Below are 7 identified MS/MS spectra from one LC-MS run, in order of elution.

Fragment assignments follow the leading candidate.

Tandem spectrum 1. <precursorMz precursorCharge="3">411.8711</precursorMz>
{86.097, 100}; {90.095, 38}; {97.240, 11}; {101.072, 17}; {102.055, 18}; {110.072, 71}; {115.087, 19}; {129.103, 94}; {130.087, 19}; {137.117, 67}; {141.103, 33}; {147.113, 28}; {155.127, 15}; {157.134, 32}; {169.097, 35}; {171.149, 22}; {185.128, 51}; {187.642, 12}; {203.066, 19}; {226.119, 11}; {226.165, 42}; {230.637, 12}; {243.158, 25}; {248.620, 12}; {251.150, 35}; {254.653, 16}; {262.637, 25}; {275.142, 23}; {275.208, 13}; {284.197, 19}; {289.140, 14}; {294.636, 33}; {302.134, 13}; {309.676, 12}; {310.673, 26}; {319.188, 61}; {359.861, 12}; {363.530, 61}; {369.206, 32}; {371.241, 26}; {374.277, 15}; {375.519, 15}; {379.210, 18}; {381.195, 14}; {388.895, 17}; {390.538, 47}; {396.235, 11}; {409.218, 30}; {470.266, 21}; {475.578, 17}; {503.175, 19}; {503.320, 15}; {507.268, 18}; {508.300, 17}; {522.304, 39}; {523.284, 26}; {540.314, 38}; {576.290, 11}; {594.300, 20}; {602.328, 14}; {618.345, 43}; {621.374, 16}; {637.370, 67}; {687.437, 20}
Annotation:
imm(L/I)	86.097
imm(E)	102.055
imm(H)	110.072
y1-H2O	129.103
y1-NH3	130.087
y1	147.113
y3²⁺	187.642
y4-H2O²⁺	243.158
y2	275.208
y5²⁺	309.676
y3	374.277
precursor-CH4SO³⁺	390.538
y8²⁺	470.266
b4	503.175
y4	503.320
y5	618.345
Peptide call: M[Oxidation]M[Oxidation]HAIDEVKK
Certainty: 99%
Lower-ranked matches: none close
Precursor error: +1.7 ppm
Matched intensity: 31%

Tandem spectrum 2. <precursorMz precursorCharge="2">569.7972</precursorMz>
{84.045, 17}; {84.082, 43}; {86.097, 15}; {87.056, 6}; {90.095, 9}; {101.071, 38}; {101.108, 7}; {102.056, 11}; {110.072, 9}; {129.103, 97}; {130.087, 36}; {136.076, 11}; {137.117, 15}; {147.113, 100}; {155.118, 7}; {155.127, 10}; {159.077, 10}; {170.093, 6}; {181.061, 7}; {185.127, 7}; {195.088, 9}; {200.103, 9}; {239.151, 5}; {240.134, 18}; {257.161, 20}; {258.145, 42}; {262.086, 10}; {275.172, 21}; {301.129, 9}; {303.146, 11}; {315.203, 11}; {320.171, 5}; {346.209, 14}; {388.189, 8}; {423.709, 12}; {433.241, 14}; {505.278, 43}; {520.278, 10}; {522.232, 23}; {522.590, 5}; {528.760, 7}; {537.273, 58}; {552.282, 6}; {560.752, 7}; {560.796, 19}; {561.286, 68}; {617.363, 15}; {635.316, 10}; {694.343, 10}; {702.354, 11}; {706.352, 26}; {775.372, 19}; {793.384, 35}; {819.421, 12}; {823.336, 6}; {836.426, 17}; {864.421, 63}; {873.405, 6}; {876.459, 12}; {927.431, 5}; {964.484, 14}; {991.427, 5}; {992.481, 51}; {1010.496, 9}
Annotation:
imm(Q-NH3)	84.045
imm(K-NH3)	84.082
imm(L/I)	86.097
imm(Q)	101.071
imm(K)	101.108
y1-H2O	129.103
y1-NH3	130.087
imm(Y)	136.076
y1	147.113
internal AS	159.077
internal LA	185.127
internal AQ	200.103
y2-H2O	257.161
y2-NH3	258.145
y2	275.172
b2-NH3	303.146
b2	320.171
y3	346.209
b7-H2O²⁺	388.189
b8-H2O²⁺	423.709
y4	433.241
b4	522.232
precursor-H2O²⁺	560.796
precursor-NH3²⁺	561.286
y6	617.363
b5	635.316
b6	706.352
b7-H2O	775.372
b7	793.384
y8	819.421
a8	836.426
b8	864.421
a9	964.484
b9	992.481
Peptide call: YRSDLASAQK
Certainty: 99%
Lower-ranked matches: none close
Precursor error: +1.8 ppm
Matched intensity: 72%

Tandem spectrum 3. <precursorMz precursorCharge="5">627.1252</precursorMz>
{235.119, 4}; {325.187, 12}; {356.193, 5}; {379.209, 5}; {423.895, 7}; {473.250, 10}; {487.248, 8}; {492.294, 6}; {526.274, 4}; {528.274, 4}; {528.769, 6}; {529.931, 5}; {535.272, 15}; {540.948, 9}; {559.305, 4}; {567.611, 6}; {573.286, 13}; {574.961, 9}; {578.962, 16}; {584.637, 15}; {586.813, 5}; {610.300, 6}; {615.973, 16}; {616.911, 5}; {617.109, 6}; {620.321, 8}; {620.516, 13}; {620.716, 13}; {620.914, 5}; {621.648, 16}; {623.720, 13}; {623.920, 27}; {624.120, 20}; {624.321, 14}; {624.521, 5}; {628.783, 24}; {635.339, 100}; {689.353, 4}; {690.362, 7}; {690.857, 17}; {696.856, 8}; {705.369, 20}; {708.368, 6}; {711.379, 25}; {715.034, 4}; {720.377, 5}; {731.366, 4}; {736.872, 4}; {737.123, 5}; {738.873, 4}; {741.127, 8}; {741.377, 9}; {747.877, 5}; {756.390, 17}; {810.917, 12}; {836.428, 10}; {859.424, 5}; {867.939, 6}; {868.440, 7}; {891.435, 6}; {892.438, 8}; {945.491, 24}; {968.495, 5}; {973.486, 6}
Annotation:
internal HP	235.119
internal QPV	325.187
y6²⁺	356.193
b4	379.209
y11³⁺	423.895
y8²⁺	473.250
b9²⁺	487.248
b5	492.294
y9-H2O²⁺	528.274
y9-NH3²⁺	528.769
b15³⁺	540.948
y15³⁺	574.961
b16³⁺	578.962
y10²⁺	586.813
b17³⁺	621.648
precursor-NH3⁵⁺	623.720
precursor-NH3⁵⁺ isotope	623.920
precursor-NH3⁵⁺ 2nd isotope	624.120
precursor-NH3⁵⁺ 3rd isotope	624.321
y11²⁺	635.339
b7-H2O	690.362
y12-NH3²⁺	690.857
b13-NH3²⁺	696.856
b13²⁺	705.369
b7	708.368
y6	711.379
y19³⁺	720.377
y13-NH3²⁺	747.877
y13²⁺	756.390
b15²⁺	810.917
b8	836.428
b16-NH3²⁺	859.424
b16²⁺	867.939
b16²⁺ isotope	868.440
y8	945.491
b9	973.486
Peptide call: AVAHLSEQHPKPNPNNQPVQPHPTHQTK
Certainty: 90%
Lower-ranked matches: none close
Precursor error: +2.8 ppm
Matched intensity: 68%

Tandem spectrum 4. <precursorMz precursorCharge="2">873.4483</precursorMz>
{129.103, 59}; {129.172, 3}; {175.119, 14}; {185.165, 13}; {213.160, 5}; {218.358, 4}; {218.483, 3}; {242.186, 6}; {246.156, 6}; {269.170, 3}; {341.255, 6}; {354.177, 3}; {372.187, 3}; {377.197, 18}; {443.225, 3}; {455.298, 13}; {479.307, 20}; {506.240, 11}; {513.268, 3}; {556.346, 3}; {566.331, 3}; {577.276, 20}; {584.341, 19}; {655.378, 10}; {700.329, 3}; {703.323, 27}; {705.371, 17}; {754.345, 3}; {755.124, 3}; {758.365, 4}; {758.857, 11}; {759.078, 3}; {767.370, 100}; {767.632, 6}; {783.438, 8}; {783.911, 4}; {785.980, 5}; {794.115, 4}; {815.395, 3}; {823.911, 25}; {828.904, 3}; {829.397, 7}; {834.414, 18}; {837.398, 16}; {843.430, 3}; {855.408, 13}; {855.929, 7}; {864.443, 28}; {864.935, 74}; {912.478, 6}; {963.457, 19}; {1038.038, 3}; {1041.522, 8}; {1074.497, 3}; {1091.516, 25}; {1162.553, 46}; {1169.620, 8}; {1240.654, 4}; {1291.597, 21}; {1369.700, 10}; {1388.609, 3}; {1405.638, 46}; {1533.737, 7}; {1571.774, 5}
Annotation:
y1	175.119
a2	185.165
b2	213.160
internal LK	242.186
y2	246.156
b3	341.255
internal KNE-H2O	354.177
internal KNE	372.187
y3	377.197
internal KNEA	443.225
b4	455.298
y4	506.240
a5	556.346
b5-H2O	566.331
y5	577.276
b5	584.341
b6	655.378
y12²⁺	703.323
y6	705.371
y13-H2O²⁺	758.365
y13-NH3²⁺	758.857
y13²⁺	767.370
b7	783.438
y14-NH3²⁺	815.395
y14²⁺	823.911
y7	834.414
precursor-H2O²⁺	864.443
precursor-NH3²⁺	864.935
b8	912.478
y8	963.457
b9	1041.522
y9-NH3	1074.497
y9	1091.516
y10	1162.553
b10	1169.620
b11	1240.654
y11	1291.597
b12	1369.700
y12-NH3	1388.609
y12	1405.638
y13	1533.737
b14	1571.774
Peptide call: VLKNEAQEEKAEMAR
Certainty: 99%
Lower-ranked matches: none close
Precursor error: +2.4 ppm
Matched intensity: 79%

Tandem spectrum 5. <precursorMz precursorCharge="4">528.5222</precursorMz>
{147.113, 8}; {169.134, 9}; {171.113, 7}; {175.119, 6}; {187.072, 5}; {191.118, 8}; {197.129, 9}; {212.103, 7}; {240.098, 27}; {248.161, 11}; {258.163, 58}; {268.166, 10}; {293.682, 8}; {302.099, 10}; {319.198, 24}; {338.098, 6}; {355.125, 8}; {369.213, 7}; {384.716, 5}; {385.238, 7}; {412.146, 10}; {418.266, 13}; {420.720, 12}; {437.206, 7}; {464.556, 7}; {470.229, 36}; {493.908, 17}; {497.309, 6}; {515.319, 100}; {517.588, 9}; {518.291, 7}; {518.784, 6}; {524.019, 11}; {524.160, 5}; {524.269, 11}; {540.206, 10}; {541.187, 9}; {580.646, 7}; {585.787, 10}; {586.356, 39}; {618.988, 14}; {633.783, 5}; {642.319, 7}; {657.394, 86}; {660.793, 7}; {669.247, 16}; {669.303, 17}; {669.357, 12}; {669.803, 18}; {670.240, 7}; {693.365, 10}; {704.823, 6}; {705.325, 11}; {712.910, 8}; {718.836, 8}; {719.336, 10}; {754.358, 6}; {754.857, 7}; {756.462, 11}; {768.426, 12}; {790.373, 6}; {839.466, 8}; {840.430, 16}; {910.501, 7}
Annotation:
y1	147.113
internal PV-CO	169.134
internal AV	171.113
internal GE	187.072
internal PV	197.129
b2-NH3	240.098
y2	248.161
y5²⁺	258.163
internal APV	268.166
y6²⁺	293.682
internal DGE	302.099
y3	319.198
b3-NH3	355.125
internal PVAT	369.213
b4-NH3	412.146
y4	418.266
y5-H2O	497.309
y5	515.319
precursor-H2O⁴⁺	524.019
precursor-NH3⁴⁺	524.269
b5-H2O	540.206
b5-NH3	541.187
y17³⁺	580.646
y6	586.356
y18³⁺	618.988
b11-H2O²⁺	633.783
y7	657.394
b6-H2O	669.247
b12-H2O²⁺	669.303
internal PKKDEA	669.357
b12-H2O²⁺ isotope	669.803
y14²⁺	712.910
b13-H2O²⁺	718.836
b13-H2O²⁺ isotope	719.336
b14-H2O²⁺	754.358
b14-H2O²⁺ isotope	754.857
y8	756.462
y15-H2O²⁺	768.426
b15-NH3²⁺	790.373
Peptide call: QQDGEEPKKDEAVAAPVATK
Certainty: 99%
Lower-ranked matches: none close
Precursor error: +2.6 ppm
Matched intensity: 74%

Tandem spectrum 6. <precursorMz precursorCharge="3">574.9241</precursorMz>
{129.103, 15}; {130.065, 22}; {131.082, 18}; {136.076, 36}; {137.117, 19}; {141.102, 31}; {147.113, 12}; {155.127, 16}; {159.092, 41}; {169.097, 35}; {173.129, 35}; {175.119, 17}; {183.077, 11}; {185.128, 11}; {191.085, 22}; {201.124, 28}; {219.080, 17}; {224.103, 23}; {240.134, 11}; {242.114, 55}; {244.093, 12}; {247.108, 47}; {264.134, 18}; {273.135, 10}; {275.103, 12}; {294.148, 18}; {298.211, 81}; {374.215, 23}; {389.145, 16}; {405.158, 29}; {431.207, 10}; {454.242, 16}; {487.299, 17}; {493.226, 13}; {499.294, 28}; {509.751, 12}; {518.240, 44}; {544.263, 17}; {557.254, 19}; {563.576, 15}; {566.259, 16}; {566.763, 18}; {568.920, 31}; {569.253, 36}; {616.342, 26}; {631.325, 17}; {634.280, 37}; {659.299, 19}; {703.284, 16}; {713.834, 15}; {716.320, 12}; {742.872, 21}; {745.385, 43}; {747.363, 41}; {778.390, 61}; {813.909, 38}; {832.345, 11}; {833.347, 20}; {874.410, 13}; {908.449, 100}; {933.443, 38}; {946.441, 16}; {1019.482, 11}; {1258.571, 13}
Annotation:
y1-H2O	129.103
imm(Y)	136.076
y1	147.113
imm(W)	159.092
a2	264.134
b2-NH3	275.103
y2	294.148
b3-NH3	389.145
y3	431.207
y4-CH4SO	454.242
y8-NH3²⁺	493.226
y4	518.240
y9-H2O²⁺	557.254
y9²⁺	566.259
y9²⁺ isotope	566.763
precursor-H2O³⁺	568.920
precursor-NH3³⁺	569.253
y5	631.325
y10²⁺	659.299
b5-H2O	703.284
y11²⁺	716.320
y7	874.410
Peptide call: QYNWEQDQISHM[Oxidation]K
Certainty: 99%
Lower-ranked matches: none close
Precursor error: +2.1 ppm
Matched intensity: 28%

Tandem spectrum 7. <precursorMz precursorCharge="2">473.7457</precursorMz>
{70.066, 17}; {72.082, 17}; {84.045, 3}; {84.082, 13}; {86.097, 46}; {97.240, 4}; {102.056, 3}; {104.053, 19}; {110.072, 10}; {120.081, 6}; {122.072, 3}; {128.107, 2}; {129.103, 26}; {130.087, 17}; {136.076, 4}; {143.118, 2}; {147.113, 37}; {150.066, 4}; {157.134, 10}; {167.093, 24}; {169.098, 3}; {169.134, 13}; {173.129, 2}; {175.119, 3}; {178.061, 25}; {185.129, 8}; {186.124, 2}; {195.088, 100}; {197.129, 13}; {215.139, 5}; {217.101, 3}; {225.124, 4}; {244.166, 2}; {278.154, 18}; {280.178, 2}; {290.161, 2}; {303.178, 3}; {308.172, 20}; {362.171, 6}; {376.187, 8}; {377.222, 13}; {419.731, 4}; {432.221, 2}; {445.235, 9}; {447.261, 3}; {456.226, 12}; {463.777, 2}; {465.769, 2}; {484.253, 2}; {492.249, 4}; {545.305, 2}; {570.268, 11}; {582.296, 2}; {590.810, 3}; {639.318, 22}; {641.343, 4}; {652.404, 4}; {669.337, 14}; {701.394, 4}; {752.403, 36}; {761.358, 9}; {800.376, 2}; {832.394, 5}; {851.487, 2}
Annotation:
imm(V)	72.082
imm(K-NH3)	84.082
imm(L/I)	86.097
imm(M)	104.053
imm(H)	110.072
imm(F)	120.081
y1-H2O	129.103
y1-NH3	130.087
y1	147.113
a2	167.093
b2	195.088
y2	278.154
a3	280.178
b3-H2O	290.161
b3	308.172
internal FDV	362.171
internal IFD	376.187
y3	377.222
y7²⁺	445.235
y4	492.249
b5	570.268
y5	639.318
a6	641.343
b6	669.337
y6	752.403
b7	800.376
Peptide call: GHIFDVMK
Certainty: 99%
Lower-ranked matches: none close
Precursor error: +2.8 ppm
Matched intensity: 71%

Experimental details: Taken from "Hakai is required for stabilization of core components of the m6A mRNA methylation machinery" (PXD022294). The sample analysed here came from Drosophila melanogaster. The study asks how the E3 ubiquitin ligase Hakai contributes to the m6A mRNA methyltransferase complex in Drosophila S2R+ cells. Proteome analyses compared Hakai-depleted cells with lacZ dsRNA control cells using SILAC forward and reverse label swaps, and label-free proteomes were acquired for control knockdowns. Digest: trypsin. Instrument = Q Exactive Plus; fragmentation = HCD.